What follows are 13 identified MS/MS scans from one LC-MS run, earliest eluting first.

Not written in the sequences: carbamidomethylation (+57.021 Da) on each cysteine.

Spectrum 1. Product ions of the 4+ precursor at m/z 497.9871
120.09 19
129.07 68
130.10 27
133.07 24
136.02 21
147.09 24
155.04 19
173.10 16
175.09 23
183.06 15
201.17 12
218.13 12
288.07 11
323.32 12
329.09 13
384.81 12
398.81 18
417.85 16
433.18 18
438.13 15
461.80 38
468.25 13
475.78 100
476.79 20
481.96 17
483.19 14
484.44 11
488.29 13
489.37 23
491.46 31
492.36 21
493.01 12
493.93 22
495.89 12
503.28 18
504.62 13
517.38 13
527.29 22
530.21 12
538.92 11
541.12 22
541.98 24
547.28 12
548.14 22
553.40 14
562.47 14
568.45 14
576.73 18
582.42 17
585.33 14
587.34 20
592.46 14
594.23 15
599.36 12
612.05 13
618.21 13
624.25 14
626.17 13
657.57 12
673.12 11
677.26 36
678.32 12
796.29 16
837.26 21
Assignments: {"y1": 147.09, "y2": 218.13, "y4": 433.18, "y5": 548.14, "y6": 677.26, "y7": 837.26, "b8++": 398.81, "b10++": 475.78, "b12++": 576.73, "y1-H2O": 129.07, "y3-NH3": 329.09, "y5-H2O": 530.21, "a4": 468.25, "b8 or y16++": 796.29, "y6 isotope": 678.32}
Peptide: NKRPGSGVPGMACEDSQAK (prob. 99%)
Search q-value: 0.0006
Observed mass: 1987.919 Da

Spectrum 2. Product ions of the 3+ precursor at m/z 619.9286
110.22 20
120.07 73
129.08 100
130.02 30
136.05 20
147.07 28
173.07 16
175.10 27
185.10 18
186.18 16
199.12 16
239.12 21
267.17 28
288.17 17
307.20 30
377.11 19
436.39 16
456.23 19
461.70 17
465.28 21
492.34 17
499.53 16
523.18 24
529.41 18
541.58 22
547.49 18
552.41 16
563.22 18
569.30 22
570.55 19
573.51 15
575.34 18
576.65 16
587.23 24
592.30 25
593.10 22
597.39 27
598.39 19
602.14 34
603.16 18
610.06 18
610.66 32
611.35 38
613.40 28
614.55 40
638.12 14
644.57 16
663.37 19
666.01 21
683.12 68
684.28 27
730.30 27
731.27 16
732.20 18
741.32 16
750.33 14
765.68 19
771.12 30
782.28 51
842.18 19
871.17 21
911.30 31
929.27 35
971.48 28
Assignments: {"y1": 147.07, "y2": 307.20, "y4": 523.18, "y5": 683.12, "y6": 782.28, "y7": 929.27, "y10++": 602.14, "b2": 239.12, "b5": 569.30, "b7": 771.12, "b8": 842.18, "y1-H2O": 129.08, "b6-H2O": 638.12, "b9++ or y7++": 465.28, "b9-H2O or y7-H2O": 911.30, "F immonium": 120.07, "y5 isotope": 684.28}
Peptide: THTQTSDASFVCSECK (prob. 99%)
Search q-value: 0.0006
Observed mass: 1856.764 Da

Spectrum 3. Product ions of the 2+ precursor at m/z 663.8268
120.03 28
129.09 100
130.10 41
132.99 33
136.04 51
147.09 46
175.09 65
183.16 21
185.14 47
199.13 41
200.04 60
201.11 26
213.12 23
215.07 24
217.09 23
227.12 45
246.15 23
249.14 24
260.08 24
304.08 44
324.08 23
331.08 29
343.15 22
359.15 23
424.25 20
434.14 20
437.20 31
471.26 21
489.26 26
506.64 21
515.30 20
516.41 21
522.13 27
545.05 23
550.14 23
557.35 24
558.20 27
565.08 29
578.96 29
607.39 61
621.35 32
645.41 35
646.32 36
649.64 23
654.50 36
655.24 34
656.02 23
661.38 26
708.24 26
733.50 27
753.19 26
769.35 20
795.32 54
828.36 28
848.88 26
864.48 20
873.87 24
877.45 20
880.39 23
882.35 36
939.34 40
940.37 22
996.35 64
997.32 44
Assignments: {"y1": 175.09, "y2": 246.15, "y3": 359.15, "y4": 522.13, "y5": 621.35, "y6": 708.24, "y7": 795.32, "y8": 882.35, "y9": 939.34, "y10": 996.35, "y11++": 578.96, "y12++": 607.39, "b3": 331.08, "parent-H2O++": 654.50, "Y immonium": 136.04, "y9 isotope": 940.37, "y10 isotope": 997.32}
Peptide: LGCGGSSSVYLAR (prob. 99%)
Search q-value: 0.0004
Observed mass: 1325.639 Da

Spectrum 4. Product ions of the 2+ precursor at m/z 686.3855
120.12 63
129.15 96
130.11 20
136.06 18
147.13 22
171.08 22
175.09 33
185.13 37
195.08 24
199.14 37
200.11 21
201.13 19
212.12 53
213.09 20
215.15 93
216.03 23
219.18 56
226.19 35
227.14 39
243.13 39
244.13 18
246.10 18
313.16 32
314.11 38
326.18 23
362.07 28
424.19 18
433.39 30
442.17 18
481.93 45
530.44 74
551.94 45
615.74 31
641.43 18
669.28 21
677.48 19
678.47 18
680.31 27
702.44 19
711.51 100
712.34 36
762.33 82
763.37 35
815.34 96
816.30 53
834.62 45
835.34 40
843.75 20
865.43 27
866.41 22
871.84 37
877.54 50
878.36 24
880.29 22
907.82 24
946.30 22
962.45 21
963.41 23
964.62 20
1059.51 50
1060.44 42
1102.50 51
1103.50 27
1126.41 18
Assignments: {"y1": 147.13, "y9": 865.43, "y9++": 433.39, "y10": 962.45, "y10++": 481.93, "y11": 1059.51, "y11++": 530.44, "b2": 212.12, "b3": 313.16, "y1-H2O": 129.15, "b2-NH3": 195.08, "parent-H2O++": 677.48, "y11 isotope": 1060.44}
Peptide: NPTPPPPSLPAVGK (prob. 90%)
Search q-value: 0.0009
Observed mass: 1370.756 Da

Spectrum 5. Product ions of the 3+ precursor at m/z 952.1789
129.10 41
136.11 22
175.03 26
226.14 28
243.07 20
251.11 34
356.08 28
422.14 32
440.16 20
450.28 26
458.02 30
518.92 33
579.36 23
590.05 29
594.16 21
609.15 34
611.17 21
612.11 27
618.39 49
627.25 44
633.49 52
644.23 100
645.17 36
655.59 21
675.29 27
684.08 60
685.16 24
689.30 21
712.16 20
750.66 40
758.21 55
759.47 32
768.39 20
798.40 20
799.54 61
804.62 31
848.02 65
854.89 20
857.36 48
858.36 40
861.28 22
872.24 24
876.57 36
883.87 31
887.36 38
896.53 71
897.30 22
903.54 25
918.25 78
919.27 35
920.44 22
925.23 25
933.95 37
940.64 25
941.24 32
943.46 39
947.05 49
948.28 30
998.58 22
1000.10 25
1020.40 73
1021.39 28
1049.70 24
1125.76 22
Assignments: {"y6": 644.23, "y7": 758.21, "y8": 857.36, "y9": 1020.40, "b2": 251.11, "b12++": 684.08, "b14++": 804.62, "b15++": 861.28, "b16++": 918.25, "b24+++": 903.54, "y1-H2O": 129.10, "b11++ or y6-NH3": 627.25, "b12-NH3++ or b12-H2O++": 675.29, "Y immonium": 136.11, "y6 isotope": 645.17, "y9 isotope": 1021.39}
Peptide: IHNKPTFSQTVLLQNLYVNPQNSAK (prob. 90%)
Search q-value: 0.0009
Observed mass: 2853.515 Da

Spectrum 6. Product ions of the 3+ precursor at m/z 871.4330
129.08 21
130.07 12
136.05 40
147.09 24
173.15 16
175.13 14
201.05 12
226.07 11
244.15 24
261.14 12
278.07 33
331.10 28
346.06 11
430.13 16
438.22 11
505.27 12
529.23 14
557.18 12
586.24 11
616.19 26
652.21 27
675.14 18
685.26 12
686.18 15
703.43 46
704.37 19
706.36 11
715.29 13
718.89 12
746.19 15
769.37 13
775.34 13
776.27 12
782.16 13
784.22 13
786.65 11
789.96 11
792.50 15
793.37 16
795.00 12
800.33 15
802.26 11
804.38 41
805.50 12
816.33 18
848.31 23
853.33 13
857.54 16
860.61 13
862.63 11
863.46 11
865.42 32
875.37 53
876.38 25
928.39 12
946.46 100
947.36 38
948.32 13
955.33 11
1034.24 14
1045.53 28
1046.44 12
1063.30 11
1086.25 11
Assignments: {"y1": 147.09, "y3": 331.10, "y4": 430.13, "y5": 529.23, "y6": 616.19, "y7": 703.43, "y8": 804.38, "y9": 875.37, "y9++": 438.22, "y10": 946.46, "y11": 1045.53, "b2": 278.07, "b4": 505.27, "b5": 652.21, "b15++": 784.22, "b19++": 955.33, "y1-H2O": 129.08, "y7-H2O": 685.26, "y10-H2O": 928.39, "b8-NH3": 848.31, "Y immonium": 136.05, "y7 isotope": 704.37, "y8 isotope": 805.50, "y9 isotope": 876.38, "y10 isotope": 947.36, "y11 isotope": 1046.44}
Peptide: YNINFGGVGEGESNEVAATSSVVAIK (prob. 99%)
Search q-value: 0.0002
Observed mass: 2611.277 Da

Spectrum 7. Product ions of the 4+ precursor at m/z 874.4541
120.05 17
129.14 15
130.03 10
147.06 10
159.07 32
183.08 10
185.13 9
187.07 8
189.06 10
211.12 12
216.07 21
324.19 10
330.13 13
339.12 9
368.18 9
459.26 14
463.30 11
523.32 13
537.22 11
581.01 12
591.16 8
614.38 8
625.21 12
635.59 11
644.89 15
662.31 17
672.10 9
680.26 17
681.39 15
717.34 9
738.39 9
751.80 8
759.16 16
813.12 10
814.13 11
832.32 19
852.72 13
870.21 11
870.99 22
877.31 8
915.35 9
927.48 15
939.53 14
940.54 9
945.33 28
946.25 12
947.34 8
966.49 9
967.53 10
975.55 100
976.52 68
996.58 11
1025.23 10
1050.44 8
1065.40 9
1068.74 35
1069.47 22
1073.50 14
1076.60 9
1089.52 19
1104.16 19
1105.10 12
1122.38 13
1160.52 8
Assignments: {"y1": 147.06, "y5": 463.30, "y6": 591.16, "y7": 662.31, "y11": 1076.60, "y19++": 975.55, "y20++": 1068.74, "y21++": 1104.16, "b2": 189.06, "b7++": 368.18, "b10": 1073.50, "b11": 1160.52, "b13++": 680.26, "b7-H2O": 717.34, "y9 or b8": 832.32, "b9 or y10": 945.33, "F immonium": 120.05, "W immonium": 159.07}
Peptide: MGFSKPSPIQSQAWPILLQGHDMIGIAQTGTGK (prob. 99%)
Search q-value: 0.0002
Observed mass: 3493.787 Da

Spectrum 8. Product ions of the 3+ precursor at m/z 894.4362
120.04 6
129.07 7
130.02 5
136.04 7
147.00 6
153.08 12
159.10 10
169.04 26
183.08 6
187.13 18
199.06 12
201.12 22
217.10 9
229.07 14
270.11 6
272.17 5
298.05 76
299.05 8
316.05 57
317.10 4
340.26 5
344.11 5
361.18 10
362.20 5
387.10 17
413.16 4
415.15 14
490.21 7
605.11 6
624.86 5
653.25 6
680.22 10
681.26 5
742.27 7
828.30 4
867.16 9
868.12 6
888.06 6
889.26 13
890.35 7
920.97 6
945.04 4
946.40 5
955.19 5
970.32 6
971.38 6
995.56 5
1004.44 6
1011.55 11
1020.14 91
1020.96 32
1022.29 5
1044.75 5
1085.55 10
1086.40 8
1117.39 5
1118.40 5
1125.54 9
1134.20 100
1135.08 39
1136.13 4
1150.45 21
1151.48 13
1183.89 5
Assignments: {"y1": 147.00, "y3": 361.18, "y4": 490.21, "y5": 653.25, "y7": 867.16, "y9": 1150.45, "y14++": 920.97, "y15++": 971.38, "y16++": 1020.14, "y16+++": 680.22, "y17++": 1085.55, "y18++": 1134.20, "b2": 187.13, "b3": 316.05, "b4": 415.15, "b9": 1004.44, "b10": 1118.40, "y1-H2O": 129.07, "y3-NH3": 344.11, "b2-H2O": 169.04, "b3-H2O": 298.05, "a4": 387.10, "y18-NH3++ or y18-H2O++": 1125.54, "F immonium": 120.04, "Y immonium": 136.04, "W immonium": 159.10, "y7 isotope": 868.12, "y9 isotope": 1151.48}
Peptide: VSEVPMPTYNEHFPWTLYETLK (prob. 99%)
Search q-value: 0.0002
Observed mass: 2680.287 Da

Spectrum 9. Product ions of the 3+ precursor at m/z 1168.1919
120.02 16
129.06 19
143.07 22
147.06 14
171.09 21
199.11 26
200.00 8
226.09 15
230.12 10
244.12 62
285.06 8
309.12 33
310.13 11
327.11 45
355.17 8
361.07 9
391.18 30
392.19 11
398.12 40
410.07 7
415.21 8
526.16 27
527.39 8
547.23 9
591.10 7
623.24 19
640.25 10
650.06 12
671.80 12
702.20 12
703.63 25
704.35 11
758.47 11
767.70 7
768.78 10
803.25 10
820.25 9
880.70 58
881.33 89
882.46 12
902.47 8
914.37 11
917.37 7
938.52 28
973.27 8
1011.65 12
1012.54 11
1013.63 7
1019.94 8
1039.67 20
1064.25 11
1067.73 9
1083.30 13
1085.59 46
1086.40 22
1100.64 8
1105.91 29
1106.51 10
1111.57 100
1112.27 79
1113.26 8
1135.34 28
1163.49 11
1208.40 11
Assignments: {"y1": 147.06, "y2": 244.12, "y3": 391.18, "y5": 547.23, "y7++": 398.12, "y9": 1083.30, "y12++": 767.70, "y14++": 881.33, "y15++": 938.52, "y17++": 1085.59, "y18++": 1135.34, "y19++": 1208.40, "y27+++": 1111.57, "b2": 171.09, "y1-H2O": 129.06, "y2-H2O": 226.09, "a2": 143.07, "F immonium": 120.02, "y3 isotope": 392.19}
Peptide: AVPTQAQNYNFVFFDPEQHWCESCGVFPK (prob. 99%)
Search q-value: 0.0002
Observed mass: 3501.554 Da

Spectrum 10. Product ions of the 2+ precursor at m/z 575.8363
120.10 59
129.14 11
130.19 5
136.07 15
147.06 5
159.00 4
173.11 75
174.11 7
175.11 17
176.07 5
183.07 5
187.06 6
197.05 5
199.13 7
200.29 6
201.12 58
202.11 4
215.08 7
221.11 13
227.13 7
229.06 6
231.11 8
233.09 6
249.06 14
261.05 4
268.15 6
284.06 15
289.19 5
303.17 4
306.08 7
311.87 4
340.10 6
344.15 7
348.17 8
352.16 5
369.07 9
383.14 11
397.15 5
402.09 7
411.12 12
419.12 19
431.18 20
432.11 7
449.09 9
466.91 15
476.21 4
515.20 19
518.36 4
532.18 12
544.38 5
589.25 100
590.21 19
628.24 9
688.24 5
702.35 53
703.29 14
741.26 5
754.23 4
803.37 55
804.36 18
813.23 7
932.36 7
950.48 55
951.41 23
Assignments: {"y1": 175.11, "y2": 306.08, "y3": 419.12, "y5": 589.25, "y6": 702.35, "y7": 803.37, "y8": 950.48, "b2": 201.12, "b3": 348.17, "b4": 449.09, "y4-NH3": 515.20, "y8-H2O": 932.36, "y8-H2O++": 466.91, "b2-H2O": 183.07, "b4-H2O": 431.18, "a2": 173.11, "y4 or y9++": 532.18, "F immonium": 120.10, "y5 isotope": 590.21, "y6 isotope": 703.29, "y7 isotope": 804.36, "y8 isotope": 951.41}
Peptide: SLFTIGILMR (prob. 99%)
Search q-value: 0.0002
Observed mass: 1149.658 Da

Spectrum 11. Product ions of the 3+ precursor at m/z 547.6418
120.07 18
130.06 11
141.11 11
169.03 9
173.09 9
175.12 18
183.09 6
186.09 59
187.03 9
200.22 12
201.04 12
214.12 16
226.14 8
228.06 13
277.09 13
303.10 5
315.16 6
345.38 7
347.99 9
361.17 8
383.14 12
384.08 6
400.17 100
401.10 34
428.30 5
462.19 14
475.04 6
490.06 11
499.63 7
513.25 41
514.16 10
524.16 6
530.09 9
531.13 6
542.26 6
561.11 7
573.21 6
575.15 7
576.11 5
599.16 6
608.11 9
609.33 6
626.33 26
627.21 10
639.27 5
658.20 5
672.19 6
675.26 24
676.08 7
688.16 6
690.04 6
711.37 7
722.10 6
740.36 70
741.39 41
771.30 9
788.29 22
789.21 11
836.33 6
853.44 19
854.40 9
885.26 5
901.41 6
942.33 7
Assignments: {"y1": 175.12, "y2": 303.10, "y3": 400.17, "y4": 513.25, "y5": 626.33, "y6": 740.36, "y7": 853.44, "b2": 214.12, "b3": 361.17, "b4": 490.06, "b5": 561.11, "b6": 675.26, "b7": 788.29, "b8": 901.41, "y3-NH3": 383.14, "b6-NH3": 658.20, "b7-NH3": 771.30, "a2": 186.09, "a4": 462.19, "F immonium": 120.07, "y3 isotope": 401.10, "y4 isotope": 514.16, "y5 isotope": 627.21, "b6 isotope": 676.08, "y6 isotope": 741.39, "b7 isotope": 789.21, "y7 isotope": 854.40}
Peptide: NVFEANILNLLPQR (prob. 99%)
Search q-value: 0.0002
Observed mass: 1639.904 Da

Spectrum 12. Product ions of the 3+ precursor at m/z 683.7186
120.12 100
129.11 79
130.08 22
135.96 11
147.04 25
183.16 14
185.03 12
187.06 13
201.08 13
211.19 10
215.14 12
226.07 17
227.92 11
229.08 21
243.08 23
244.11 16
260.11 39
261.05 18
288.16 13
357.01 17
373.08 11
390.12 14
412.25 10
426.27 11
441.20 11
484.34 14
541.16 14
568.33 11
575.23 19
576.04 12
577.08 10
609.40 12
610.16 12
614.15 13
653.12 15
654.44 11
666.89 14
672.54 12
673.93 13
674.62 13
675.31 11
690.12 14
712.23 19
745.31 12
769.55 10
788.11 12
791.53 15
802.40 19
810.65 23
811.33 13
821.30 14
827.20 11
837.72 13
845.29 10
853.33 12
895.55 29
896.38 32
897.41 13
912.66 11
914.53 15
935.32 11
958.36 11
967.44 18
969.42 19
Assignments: {"y1": 147.04, "y2": 260.11, "y5": 575.23, "y6": 712.23, "y8": 896.38, "y9": 967.44, "y9++": 484.34, "y15++": 810.65, "b9": 969.42, "y1-H2O": 129.11, "y2-NH3": 243.08, "b8-NH3": 853.33, "b11-H2O++": 568.33, "b17++ or y17-H2O++": 895.55, "y8 isotope": 897.41}
Peptide: KLGMPIDDVIAAIHSLDLK (prob. 99%)
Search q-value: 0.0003
Observed mass: 2048.134 Da

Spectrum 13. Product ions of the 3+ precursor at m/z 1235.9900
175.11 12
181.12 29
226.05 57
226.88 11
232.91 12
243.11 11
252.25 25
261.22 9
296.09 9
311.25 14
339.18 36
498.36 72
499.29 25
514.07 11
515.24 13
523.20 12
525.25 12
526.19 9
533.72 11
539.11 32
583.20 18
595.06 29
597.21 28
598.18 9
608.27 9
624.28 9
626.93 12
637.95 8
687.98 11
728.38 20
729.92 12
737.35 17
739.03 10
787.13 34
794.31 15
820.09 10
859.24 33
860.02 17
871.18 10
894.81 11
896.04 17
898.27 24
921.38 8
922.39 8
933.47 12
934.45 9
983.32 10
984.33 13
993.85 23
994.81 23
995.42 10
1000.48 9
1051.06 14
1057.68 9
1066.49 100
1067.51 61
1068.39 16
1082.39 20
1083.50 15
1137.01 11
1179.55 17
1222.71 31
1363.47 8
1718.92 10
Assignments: {"y1": 175.11, "y4": 498.36, "y5": 597.21, "y6": 728.38, "y8": 898.27, "y10": 1066.49, "y10++": 533.72, "y11": 1179.55, "y15++": 859.24, "y16++": 894.81, "y18++": 993.85, "y19++": 1051.06, "b5": 514.07, "b8": 787.13, "b10": 983.32, "b11": 1082.39, "b20++": 994.81, "b6-H2O": 583.20, "b14-H2O": 1363.47, "y4 isotope": 499.29, "y5 isotope": 598.18, "y10 isotope": 1067.51, "b11 isotope": 1083.50}
Peptide: LVDGESGEPVVIGEPQIPTAPYYDLPAGLMVPLIR (prob. 90%)
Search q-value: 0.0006
Observed mass: 3704.948 Da

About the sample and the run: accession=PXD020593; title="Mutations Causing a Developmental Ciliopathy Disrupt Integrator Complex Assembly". Organisms in this study: Drosophila melanogaster and Homo sapiens. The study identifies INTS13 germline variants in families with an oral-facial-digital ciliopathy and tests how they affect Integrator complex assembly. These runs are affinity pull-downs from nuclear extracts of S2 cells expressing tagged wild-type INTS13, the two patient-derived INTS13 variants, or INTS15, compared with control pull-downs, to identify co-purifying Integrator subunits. The enzyme used for digestion was trypsin. Data were collected on Orbitrap Fusion. Fragment tolerance: 0.5 m/z.